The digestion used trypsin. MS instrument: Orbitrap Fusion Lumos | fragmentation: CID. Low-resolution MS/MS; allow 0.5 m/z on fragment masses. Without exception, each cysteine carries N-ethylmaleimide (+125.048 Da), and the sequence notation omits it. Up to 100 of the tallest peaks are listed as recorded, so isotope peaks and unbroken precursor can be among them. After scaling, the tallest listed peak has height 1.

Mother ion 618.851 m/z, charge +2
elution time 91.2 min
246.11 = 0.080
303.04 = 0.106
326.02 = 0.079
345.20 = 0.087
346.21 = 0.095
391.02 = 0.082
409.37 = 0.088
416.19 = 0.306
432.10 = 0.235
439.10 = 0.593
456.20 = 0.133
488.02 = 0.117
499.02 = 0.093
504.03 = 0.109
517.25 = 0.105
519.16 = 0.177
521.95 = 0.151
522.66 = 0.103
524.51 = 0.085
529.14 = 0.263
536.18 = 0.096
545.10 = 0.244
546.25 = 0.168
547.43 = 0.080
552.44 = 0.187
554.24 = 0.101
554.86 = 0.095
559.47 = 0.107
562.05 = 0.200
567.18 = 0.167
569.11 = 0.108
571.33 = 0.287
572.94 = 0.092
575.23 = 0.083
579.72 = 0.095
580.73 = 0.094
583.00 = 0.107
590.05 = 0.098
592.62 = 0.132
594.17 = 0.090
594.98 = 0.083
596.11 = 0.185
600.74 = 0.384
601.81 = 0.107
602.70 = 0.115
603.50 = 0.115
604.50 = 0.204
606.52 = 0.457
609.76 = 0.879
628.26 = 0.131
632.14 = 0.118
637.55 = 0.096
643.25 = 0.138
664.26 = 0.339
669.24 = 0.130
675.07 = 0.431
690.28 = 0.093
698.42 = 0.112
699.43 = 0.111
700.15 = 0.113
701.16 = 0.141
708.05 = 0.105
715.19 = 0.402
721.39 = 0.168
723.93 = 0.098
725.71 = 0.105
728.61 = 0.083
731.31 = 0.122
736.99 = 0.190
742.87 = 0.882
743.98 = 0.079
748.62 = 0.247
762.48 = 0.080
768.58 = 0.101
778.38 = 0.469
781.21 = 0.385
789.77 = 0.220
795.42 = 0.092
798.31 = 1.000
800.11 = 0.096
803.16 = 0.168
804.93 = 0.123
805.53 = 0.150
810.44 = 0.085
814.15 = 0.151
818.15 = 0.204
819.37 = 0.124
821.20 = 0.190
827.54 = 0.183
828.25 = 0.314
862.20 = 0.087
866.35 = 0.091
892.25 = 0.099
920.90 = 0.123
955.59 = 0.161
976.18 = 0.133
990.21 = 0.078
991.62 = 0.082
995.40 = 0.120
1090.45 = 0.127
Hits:
* SSSFLSVLIQR: 99%
Formula: C55H93N15O17 | Calculated mass: 1235.6874 Da | Intensity explained: 18% | Cleavages seen: 6 of 10 | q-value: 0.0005 | Observed mass: 1235.687 Da | Order taken from the database: S1-F4, Q10-R11
Peaks accounted for:
y2	303.04
y3	416.19
y4	529.14
y5	628.26
y6	715.19
y7	828.25
b5	521.95
b7	708.05
b8	821.20
b4-H2O	391.02
b5-H2O	504.03
b8-H2O	803.16
prec-H2O²⁺	609.76